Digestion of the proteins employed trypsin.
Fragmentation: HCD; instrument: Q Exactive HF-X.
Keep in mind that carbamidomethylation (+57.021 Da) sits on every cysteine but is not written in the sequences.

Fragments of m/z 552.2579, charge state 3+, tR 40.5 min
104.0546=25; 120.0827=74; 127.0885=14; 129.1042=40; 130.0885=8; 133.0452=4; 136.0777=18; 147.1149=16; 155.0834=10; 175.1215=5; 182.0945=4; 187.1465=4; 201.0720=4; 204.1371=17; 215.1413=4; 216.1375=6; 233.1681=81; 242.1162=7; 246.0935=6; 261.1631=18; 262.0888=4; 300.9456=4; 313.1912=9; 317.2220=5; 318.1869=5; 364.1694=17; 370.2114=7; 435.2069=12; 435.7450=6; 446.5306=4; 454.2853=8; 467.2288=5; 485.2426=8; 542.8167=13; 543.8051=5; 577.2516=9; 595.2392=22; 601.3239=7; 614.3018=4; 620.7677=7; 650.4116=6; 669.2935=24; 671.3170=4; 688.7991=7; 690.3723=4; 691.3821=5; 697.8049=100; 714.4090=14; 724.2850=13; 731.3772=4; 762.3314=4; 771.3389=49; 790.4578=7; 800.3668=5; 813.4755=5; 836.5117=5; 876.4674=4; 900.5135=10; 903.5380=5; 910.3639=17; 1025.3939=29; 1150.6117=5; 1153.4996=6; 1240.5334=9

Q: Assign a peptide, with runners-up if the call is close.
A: IFGPSKDWECACGK [high]

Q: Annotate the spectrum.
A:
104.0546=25 [n/a]; 120.0827=74 [immonium F]; 127.0885=14 [int(GP-CO)]; 129.1042=40 [y1-H2O]; 130.0885=8 [y1-NH3]; 133.0452=4 [immonium C(cam)]; 136.0777=18 [n/a]; 147.1149=16 [y1]; 155.0834=10 [int(GP)]; 175.1215=5 [n/a]; 182.0945=4 [n/a]; 187.1465=4 [n/a]; 201.0720=4 [n/a]; 204.1371=17 [y2]; 215.1413=4 [n/a]; 216.1375=6 [int(SK)]; 233.1681=81 [a2]; 242.1162=7 [int(GPS)]; 246.0935=6 [n/a]; 261.1631=18 [b2]; 262.0888=4 [n/a]; 300.9456=4 [n/a]; 313.1912=9 [int(PSK)]; 317.2220=5 [n/a]; 318.1869=5 [b3]; 364.1694=17 [y3]; 370.2114=7 [int(GPSK)]; 435.2069=12 [y4]; 435.7450=6 [n/a]; 446.5306=4 [y11^3+]; 454.2853=8 [n/a]; 467.2288=5 [n/a]; 485.2426=8 [n/a]; 542.8167=13 [n/a]; 543.8051=5 [n/a]; 577.2516=9 [y9^2+]; 595.2392=22 [y5]; 601.3239=7 [n/a]; 614.3018=4 [int(PSKDW)]; 620.7677=7 [y10^2+]; 650.4116=6 [n/a]; 669.2935=24 [y11^2+]; 671.3170=4 [n/a]; 688.7991=7 [y12-H2O^2+]; 690.3723=4 [n/a]; 691.3821=5 [n/a]; 697.8049=100 [y12^2+]; 714.4090=14 [n/a]; 724.2850=13 [y6]; 731.3772=4 [n/a]; 762.3314=4 [y13-H2O^2+]; 771.3389=49 [y13^2+]; 790.4578=7 [n/a]; 800.3668=5 [n/a]; 813.4755=5 [n/a]; 836.5117=5 [n/a]; 876.4674=4 [n/a]; 900.5135=10 [n/a]; 903.5380=5 [n/a]; 910.3639=17 [y7]; 1025.3939=29 [y8]; 1150.6117=5 [n/a]; 1153.4996=6 [y9]; 1240.5334=9 [y10]